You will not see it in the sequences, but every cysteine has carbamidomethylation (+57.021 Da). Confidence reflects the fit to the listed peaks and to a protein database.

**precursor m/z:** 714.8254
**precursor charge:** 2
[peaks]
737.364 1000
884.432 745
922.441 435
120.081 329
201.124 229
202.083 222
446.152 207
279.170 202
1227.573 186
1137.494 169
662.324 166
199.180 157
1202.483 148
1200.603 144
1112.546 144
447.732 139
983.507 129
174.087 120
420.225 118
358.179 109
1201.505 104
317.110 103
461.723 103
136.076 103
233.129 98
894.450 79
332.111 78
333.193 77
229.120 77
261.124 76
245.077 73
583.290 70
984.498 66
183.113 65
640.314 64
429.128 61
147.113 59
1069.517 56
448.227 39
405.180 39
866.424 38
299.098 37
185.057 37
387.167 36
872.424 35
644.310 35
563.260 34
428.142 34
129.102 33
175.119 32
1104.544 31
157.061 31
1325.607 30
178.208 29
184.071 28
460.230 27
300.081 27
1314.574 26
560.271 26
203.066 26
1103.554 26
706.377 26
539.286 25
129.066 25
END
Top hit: NSDEVFPGYSWK (confident)
Modified residues: none
Calculated mass: 1427.6357 Da
Backbone bonds with an ion: 10 of 11
Species: Trichoplusia ni
Neutral mass: 1427.636 Da
Order not shown by the fragments: N1-S2
Assigned peaks:
  737.364 y6
  884.432 y7
  120.081 Imm-F
  201.124 internal EV-28
  202.083 b2
  446.152 b4
  1227.573 y10
  1112.546 y9
  983.507 y8
  174.087 a2
  420.225 y3
  317.110 b3
  136.076 Imm-Y
  332.111 internal SDE
  333.193 y2
  229.120 internal EV
  245.077 internal DE
  583.290 y4
  640.314 y5
  429.128 b4-17
  147.113 y1
  405.180 internal PGYS
  866.424 y7-18
  299.098 b3-18
  185.057 b2-17
  428.142 b4-18
  129.102 y1-18
  184.071 b2-18
  300.081 b3-17
  203.066 internal SD

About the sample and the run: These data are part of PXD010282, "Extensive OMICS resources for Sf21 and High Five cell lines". The study's record names Spodoptera frugiperda and Trichoplusia ni. Sample details: strain: High Five; material: cells; extract: tryptic peptides, high pH reversed-phase prefractionated; method: MaxQuant Andromeda peak list, HCD FTMS. Digest: trypsin. These are deconvoluted peaks, so an ion of higher charge, the precursor included, can appear at its 1+ m/z.